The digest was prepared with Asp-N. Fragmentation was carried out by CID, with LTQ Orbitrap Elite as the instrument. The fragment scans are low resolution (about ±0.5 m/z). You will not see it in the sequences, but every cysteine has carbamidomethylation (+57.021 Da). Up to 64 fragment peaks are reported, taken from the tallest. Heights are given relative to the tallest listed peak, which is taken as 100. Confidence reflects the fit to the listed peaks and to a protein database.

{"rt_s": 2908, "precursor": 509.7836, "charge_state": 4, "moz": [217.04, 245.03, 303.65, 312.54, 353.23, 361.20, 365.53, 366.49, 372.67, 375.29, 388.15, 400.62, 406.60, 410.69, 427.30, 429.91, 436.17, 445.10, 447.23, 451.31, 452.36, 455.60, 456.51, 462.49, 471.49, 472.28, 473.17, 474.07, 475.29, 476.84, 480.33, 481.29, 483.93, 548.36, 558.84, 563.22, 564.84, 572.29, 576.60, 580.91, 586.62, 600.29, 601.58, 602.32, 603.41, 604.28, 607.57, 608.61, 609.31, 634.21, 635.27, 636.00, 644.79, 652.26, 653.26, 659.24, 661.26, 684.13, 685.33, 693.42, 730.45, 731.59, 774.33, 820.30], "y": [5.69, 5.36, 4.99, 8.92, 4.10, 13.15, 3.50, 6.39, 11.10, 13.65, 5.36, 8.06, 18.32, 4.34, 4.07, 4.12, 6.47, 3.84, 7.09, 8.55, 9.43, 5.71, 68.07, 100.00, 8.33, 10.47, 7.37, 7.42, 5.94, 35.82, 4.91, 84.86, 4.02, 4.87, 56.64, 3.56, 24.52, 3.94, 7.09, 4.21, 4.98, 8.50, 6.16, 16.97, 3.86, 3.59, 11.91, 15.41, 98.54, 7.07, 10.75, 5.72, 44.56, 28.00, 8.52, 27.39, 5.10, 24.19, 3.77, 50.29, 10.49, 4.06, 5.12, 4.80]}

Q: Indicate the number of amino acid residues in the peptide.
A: It contains 19 residues.

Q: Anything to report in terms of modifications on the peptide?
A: No, there is none to report.

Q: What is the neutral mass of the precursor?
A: In daltons, 2035.105, from (m/z − 1.00728) × 4.

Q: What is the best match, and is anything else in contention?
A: DTKSGYPATLGSKKITNVR
Confidence: confident, 99%

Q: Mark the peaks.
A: 388.15 is y3+, 602.32 is y5+, 730.45 is y6+, 558.84 is y10++, 372.67 is y10+++, 609.31 is y11++, 406.60 is y11+++, 693.42 is y13++, 462.49 is y13+++, 564.84 is y16+++, 607.57 is y17+++, 217.04 is b2+, 652.26 is b6+, 375.29 is b7++, 820.30 is b8+, 684.13 is y13-H2O++, 634.21 is b6-H2O+, 452.36 is b9-H2O++, 472.28 is y4-NH3+ or b5-NH3+, 644.79 is y12++ or b13-H2O++, 603.41 is y5+ 13C, 653.26 is b6+ 13C, 731.59 is y6+ 13C

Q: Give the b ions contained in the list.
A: b2, b6, b7 and b8.

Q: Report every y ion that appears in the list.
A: y3, y5, y6, y10, y11, y13, y16 and y17.

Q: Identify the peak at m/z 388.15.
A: m/z 388.15 = y3+; the last 3 residues (NVR), charge 1+.

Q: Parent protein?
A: Probable phosphoribomutase (SPCC1840.05c, O74478), residues 481 to 499.